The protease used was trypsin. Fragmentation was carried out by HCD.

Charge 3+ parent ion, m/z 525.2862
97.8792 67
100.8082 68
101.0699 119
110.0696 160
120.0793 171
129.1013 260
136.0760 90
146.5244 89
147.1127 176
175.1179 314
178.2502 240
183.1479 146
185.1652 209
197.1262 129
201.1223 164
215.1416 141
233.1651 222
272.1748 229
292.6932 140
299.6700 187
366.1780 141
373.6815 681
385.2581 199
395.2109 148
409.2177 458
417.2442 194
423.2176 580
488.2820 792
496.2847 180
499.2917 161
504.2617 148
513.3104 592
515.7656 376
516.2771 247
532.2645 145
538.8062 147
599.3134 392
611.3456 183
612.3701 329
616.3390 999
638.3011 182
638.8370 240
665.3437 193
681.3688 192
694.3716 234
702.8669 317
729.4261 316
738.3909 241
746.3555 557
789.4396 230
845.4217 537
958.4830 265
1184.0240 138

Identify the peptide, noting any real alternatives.
SGLHHVDVLQAIER (confidence 0.99)

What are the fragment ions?
y5 = 616.3390 | y4 = 488.2820 | b7++ = 373.6815 | b8++ = 423.2176 | b7 = 746.3555 | b8 = 845.4217 | y5-NH3 = 599.3134 | y6 = 729.4261 | y1 = 175.1179 | y3 = 417.2442 | y5-H2O++ = 299.6700 | immonium H = 110.0696 | b5 = 532.2645 | immonium Q = 101.0699

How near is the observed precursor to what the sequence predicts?
The error is -0.3 ppm, given a calculated m/z of 525.2864.

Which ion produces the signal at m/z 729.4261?
The identity of the m/z 729.4261 peak is y6: the last 6 residues (LQAIER), charge 1+.